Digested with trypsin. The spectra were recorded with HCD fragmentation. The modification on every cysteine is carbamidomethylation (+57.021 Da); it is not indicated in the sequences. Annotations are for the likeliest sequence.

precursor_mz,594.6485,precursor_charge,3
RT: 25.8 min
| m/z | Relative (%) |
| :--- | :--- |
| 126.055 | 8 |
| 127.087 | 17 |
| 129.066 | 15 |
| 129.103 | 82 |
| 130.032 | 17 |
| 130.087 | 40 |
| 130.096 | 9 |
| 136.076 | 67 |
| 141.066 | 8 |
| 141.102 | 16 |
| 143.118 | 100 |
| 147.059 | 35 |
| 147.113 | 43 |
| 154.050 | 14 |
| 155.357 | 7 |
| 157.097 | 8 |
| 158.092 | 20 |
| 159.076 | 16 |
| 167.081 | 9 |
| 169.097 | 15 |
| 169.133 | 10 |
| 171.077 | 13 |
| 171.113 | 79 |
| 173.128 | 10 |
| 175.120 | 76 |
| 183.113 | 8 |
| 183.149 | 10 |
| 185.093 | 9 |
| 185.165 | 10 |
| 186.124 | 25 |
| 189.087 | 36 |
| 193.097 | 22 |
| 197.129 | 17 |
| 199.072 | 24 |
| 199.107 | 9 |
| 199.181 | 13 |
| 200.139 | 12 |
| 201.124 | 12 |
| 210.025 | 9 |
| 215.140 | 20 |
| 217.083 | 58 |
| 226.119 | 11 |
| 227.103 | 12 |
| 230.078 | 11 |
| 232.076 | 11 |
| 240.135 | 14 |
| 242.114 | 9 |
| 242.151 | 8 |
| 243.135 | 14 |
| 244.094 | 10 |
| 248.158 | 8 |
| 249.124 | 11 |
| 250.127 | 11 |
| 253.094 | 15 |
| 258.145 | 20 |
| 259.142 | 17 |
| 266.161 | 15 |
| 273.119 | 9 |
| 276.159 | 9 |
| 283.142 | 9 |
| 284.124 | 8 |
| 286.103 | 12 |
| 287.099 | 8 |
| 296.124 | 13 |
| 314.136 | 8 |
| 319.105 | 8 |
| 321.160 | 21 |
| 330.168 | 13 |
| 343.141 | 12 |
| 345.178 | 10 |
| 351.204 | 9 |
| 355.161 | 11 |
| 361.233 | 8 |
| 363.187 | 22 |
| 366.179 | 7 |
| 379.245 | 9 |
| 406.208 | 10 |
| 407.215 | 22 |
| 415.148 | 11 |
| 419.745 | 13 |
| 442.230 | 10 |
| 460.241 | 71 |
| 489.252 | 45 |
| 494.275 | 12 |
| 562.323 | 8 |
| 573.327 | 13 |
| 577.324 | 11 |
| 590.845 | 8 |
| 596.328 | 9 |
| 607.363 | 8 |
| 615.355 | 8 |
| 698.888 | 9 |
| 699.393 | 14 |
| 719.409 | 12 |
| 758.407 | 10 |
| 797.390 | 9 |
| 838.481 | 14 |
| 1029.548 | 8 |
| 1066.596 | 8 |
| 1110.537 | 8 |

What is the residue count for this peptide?
Number of residues: 16.

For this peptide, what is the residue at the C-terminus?
K, that is, lysine.

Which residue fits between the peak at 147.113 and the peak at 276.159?
They sit 129.046 apart, and that matches glutamate (E) (residue mass 129.043).

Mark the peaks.
- y1-H2O, 129.103
- y1-NH3, 130.087
- a2, 143.118
- y1, 147.113
- b2, 171.113
- b3-H2O, 240.135
- b3, 258.145
- y2, 276.159
- internal-PSE-H2O, 296.124
- internal-PSE, 314.136
- internal-SEL, 330.168
- y3-H2O, 345.178
- y3, 363.187
- internal-LDH, 366.179
- internal-HKL, 379.245
- y7(2+), 419.745
- y4-H2O, 442.230
- y4, 460.241
- internal-LDHK, 494.275
- y5, 573.327
- y7, 838.481
- y9, 1066.596

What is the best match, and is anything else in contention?
1. VASESELLDHKLPSEK: very strong

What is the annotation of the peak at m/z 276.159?
The peak at m/z 276.159 is the ion y2, which here means the last 2 residues (EK), charge 1+.

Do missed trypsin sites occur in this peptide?
Total missed: 1 (after K11).